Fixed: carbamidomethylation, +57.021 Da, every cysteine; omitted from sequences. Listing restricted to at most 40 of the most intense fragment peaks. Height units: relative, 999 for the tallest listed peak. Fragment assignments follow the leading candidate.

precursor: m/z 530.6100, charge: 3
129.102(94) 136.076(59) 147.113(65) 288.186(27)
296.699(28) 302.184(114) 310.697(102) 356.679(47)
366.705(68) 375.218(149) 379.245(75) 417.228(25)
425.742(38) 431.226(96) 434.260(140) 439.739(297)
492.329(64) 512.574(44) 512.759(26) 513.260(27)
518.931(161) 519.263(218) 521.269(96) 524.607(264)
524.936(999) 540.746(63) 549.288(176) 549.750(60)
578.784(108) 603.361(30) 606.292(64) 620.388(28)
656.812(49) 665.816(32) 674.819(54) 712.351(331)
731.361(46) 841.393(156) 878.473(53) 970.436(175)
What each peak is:
y1+	147.113
y4+	434.260
y5+	549.288
y6+	712.351
y6++	356.679
y7+	841.393
y8+	970.436
y9++	549.750
y10++	606.292
y11++	674.819
y12++	731.361
b3+	379.245
b4+	492.329
b5+	620.388
b5++	310.697
b6++	375.218
b7+	878.473
b7++	439.739
b8++	521.269
b9++	578.784
b11++	665.816
y1-H2O+	129.102
y9-H2O++	540.746
b5-NH3+	603.361
b5-NH3++	302.184
b6-NH3++	366.705
b7-NH3++	431.226
b8-NH3++	512.759
b11-H2O++	656.812
p-H2O+++	524.607
p-NH3+++	524.936
imm Y	136.076
b8-NH3++ isotope	513.260
Interpretation: KIHLQEEYDSSLK (prob. 99%)
Mods: none | Formula: C70H112N18O24 | Calculated monoisotopic mass: 1588.8097 Da | Precursor error: -1.0 ppm | Bond coverage: 11 of 12 | Order taken from the database: none

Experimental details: Sample conditions: run type: standard. MS/MS fragmentation: HCD. These are synthetic peptides, not a digest.